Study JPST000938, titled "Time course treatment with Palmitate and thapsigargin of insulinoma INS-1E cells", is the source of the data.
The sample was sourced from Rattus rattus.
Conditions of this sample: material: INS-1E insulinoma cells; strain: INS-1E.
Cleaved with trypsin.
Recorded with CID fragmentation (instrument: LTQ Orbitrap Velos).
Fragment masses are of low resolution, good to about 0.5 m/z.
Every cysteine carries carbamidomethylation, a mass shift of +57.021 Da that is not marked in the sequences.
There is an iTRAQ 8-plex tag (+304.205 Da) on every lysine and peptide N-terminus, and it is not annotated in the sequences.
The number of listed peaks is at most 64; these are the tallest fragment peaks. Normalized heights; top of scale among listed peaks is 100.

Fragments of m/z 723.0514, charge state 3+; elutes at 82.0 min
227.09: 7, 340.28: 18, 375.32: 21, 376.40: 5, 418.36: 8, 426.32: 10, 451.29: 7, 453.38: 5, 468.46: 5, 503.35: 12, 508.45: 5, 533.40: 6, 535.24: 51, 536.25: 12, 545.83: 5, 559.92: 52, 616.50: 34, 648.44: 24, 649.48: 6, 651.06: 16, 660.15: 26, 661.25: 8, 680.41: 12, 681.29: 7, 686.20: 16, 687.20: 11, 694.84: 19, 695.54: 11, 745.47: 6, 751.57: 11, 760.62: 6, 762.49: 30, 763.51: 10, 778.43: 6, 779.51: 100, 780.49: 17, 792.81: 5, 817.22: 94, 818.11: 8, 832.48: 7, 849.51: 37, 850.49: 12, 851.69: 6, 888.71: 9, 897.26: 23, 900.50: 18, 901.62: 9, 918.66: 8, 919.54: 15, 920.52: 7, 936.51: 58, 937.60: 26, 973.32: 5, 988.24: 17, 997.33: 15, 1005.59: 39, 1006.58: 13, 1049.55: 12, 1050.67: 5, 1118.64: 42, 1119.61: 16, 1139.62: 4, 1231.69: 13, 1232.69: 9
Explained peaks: y3 at 375.32 | y3 13C at 376.40 | b1 at 418.36 | b6++ at 503.35 | b2 at 533.40 | y4 at 535.24 | y4 13C at 536.25 | b7++ at 559.92 | b8++ at 616.50 | y5 at 648.44 | y5 13C at 649.48 | b9-H2O++ at 651.06 | b9++ at 660.15 | b3 at 680.41 | y12++ or b10-H2O++ at 694.84 | y6-NH3 at 745.47 | b11-H2O++ or a4 at 751.57 | b11++ at 760.62 | y6 at 762.49 | y6 13C at 763.51 | b4 at 779.51 | b4 13C at 780.49 | b12++ at 817.22 | y7-NH3 at 832.48 | y7 at 849.51 | y7 13C at 850.49 | b13++ at 897.26 | y8-NH3 at 919.54 | y8-NH3 13C at 920.52 | y8 at 936.51 | y8 13C at 937.60 | b15-H2O++ at 988.24 | b15++ at 997.33 | b6 at 1005.59 | b6 13C at 1006.58 | y9 at 1049.55 | y9 13C at 1050.67 | b7 at 1118.64 | b7 13C at 1119.61 | b8 at 1231.69 | b8 13C at 1232.69
Peptide: IDM(ox)VPELLSSNLCSLR
Certainty: near certain
Other contenders: -
Modified residues: oxidation on M3 | Calculated mass: 2166.1331 Da | Intensity explained: 83% | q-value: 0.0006 | Protein: DIS3 homolog, exosome endoribonuclease and 3'-5' exoribonuclease (Dis3, F7EPZ4)